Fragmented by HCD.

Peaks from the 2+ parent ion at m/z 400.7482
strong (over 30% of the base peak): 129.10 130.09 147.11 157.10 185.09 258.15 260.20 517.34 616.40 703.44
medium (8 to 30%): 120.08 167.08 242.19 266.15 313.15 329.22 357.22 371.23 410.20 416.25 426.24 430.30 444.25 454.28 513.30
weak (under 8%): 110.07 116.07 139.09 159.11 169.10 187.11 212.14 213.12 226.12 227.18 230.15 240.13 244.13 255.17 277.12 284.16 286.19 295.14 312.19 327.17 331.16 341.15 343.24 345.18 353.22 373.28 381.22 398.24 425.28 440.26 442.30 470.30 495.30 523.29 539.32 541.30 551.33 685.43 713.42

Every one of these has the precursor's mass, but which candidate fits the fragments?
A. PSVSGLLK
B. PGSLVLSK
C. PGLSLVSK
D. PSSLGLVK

The peptide is PSVSGLLK (A).

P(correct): 0.99
Annotated peaks: y7+ (703.44), a2+ (157.10), y6+ (616.40), y5+ (517.34), y1+ (147.11), y2+ (260.20), internal SGL (258.15), y1-H2O+ (129.10), y1-NH3+ (130.09), b2+ (185.09), b2-H2O+ (167.08), b3-H2O+ (266.15), internal SGLL (371.23), y4+ (430.30), internal VSGL (357.22), b5-H2O+ (410.20), a6+ (513.30), y2-H2O+ (242.19), b6-H2O+ (523.29), y7-H2O+ (685.43), internal SV-CO (159.11), y3+ (373.28), internal VSG (244.13), internal SV (187.11), internal VSG-H2O (226.12), b6+ (541.30), internal SVSG (331.16), b3+ (284.16), internal LL (227.18), internal SGL-H2O (240.13), internal SV-H2O (169.10)